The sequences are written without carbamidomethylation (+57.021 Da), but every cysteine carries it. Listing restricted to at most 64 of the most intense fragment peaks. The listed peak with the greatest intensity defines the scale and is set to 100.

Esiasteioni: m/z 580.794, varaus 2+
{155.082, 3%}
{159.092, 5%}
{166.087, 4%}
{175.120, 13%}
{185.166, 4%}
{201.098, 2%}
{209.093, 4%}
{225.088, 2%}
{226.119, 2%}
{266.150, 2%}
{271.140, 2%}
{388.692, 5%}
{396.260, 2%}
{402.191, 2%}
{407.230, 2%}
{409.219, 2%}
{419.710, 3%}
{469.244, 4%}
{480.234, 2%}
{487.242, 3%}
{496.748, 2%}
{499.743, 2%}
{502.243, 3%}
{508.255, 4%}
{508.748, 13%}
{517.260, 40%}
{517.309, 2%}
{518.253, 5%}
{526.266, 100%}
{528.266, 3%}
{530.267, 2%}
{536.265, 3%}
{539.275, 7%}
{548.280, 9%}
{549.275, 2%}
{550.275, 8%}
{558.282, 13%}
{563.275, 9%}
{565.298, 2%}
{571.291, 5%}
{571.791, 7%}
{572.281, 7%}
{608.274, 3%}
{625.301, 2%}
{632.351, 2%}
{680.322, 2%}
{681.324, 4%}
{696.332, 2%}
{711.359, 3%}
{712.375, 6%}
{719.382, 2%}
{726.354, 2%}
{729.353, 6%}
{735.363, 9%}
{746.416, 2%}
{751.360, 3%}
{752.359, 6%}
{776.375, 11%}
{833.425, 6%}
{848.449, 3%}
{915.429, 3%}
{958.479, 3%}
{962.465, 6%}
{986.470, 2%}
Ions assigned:
y1 +R: 175.120
y5: 632.351
y6 +S: 719.382
y7 +N: 833.425
y8 +E: 962.465
b6: 729.353
b7 +W: 915.429
b8 +A: 986.470
a8: 958.479
prec-H2O^2: 571.791
prec-NH3^2: 572.281
Imm-W: 159.092
Candidates, best first:
1. [+42.0106]-RENSSLWAR: speculative
Observed mass: 1159.573 Da

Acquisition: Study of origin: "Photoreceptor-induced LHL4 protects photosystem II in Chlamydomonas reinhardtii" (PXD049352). Sample source (organism): Chlamydomonas reinhardtii. Protein digestion was performed with trypsin. The instrument was Orbitrap Exploris 480.